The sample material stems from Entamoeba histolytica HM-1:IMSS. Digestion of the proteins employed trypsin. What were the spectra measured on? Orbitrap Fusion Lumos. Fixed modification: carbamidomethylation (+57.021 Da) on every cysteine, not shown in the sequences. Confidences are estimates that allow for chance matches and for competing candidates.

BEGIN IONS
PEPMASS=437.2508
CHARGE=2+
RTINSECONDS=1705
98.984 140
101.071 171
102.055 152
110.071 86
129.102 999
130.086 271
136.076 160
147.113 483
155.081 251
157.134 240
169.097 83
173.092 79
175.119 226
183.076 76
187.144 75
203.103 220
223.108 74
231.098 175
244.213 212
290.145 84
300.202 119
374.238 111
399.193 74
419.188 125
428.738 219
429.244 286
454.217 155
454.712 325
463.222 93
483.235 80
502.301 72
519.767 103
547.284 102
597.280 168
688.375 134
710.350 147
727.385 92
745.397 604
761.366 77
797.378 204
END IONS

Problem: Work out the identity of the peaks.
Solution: 147.113 (y1 +K), 374.238 (y3 +NI), 502.301 (y4 +Q), 688.375 (y5 +W), 745.397 (y6 +G), 727.385 (b6), 129.102 (y1-H2O), 130.086 (y1-NH3), 169.097 (b2-NH3), 483.235 (b4-NH3), 597.280 (b5-NH3), 428.738 (precursor-NH3++), 101.071 (Q immonium)

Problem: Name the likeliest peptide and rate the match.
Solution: KGWQNIK, 99%